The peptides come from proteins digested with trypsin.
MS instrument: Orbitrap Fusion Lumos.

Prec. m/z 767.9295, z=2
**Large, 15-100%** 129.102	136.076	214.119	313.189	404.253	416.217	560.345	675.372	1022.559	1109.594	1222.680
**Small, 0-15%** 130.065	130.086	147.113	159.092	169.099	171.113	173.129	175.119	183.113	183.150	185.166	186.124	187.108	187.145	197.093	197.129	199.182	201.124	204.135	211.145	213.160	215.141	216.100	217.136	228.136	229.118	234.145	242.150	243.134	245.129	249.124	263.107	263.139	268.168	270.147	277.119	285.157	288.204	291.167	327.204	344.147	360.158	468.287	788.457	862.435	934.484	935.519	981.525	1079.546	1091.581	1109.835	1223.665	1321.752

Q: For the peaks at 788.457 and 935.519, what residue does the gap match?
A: The interval measures 147.062 and matches phenylalanine (F), residue mass 147.068.

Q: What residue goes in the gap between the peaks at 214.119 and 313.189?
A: The distance between the peaks is 99.070, which fits the residue mass of valine (V), 99.068.

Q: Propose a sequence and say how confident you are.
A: VNVLSSFIDGVLGSK, 0.99

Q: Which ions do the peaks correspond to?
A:
214.119	b2
1109.594	y11
313.189	b3
1222.680	y12
560.345	y6
404.253	y4
129.102	y1-H2O
1022.559	y10
675.372	y7
186.124	a2
147.113	y1
935.519	y9
788.457	y8
185.166	internal VL-CO
291.167	y3
201.124	internal LS
197.093	b2-NH3
130.086	y1-NH3
213.160	internal VL
173.129	internal LS-CO
1321.752	y13
327.204	internal NVL
171.113	internal LG
229.118	internal ID
1091.581	y11-H2O
234.145	y2
183.113	internal LS-H2O

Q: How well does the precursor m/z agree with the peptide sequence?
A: Since the calculated m/z is 767.9274, the error works out to +2.7 ppm.

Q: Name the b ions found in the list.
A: b2 and b3.

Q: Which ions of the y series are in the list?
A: y1, y2, y3, y4, y6, y7, y8, y9, y10, y11, y12 and y13.